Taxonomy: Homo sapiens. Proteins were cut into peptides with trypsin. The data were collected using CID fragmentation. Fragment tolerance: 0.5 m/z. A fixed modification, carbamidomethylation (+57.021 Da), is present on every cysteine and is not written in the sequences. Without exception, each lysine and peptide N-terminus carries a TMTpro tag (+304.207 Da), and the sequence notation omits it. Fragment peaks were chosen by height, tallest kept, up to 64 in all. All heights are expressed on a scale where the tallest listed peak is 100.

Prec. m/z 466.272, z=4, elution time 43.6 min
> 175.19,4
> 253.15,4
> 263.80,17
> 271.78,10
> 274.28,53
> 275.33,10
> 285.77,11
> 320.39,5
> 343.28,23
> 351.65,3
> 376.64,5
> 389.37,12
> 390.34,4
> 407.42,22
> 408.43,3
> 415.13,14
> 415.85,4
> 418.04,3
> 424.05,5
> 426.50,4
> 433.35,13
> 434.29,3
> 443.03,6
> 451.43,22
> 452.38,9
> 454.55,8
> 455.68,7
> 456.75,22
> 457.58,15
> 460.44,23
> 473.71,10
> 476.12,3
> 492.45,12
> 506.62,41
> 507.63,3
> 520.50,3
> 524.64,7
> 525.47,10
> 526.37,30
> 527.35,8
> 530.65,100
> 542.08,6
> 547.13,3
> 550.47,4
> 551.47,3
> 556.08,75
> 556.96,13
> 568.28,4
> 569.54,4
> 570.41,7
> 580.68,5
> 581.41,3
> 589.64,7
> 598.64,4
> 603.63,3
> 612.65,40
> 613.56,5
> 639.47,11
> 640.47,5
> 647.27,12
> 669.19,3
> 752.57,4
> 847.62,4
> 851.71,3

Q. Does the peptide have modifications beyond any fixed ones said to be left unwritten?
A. Modifications to report: none.

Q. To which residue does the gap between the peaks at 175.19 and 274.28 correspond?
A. It works out to 99.09, which fits valine (V) (residue mass 99.07).

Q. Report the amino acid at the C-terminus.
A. Arginine [R].

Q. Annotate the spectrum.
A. y1 +R 175.19; y2 +V 274.28; y3 +D 389.37; y4 +H 526.37; y4^2 263.80; y5 +L 639.47; y6 +L 752.57; y7 +V 851.71; y7^2 426.50; y9^2 +VV 525.47; y10^2 +Q 589.64; y11^2 +D 647.27; b2 +AG 433.35; b3 +H 570.41; b3^2 285.77; b4^2 +D 343.28; b5^2 +Q 407.42; b6^2 +V 456.75; b7^2 +V 506.62; b8^2 +V 556.08; b9^2 +L 612.65; b12^3 +LHD 530.65; y3 M+1 390.34; b2 M+1 434.29; y4 M+1 527.35; y5 M+1 640.47

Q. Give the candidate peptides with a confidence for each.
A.
1. AGHDQVVVLLHDVR: 99%

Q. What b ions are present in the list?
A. b2, b3, b4, b5, b6, b7, b8, b9 and b12.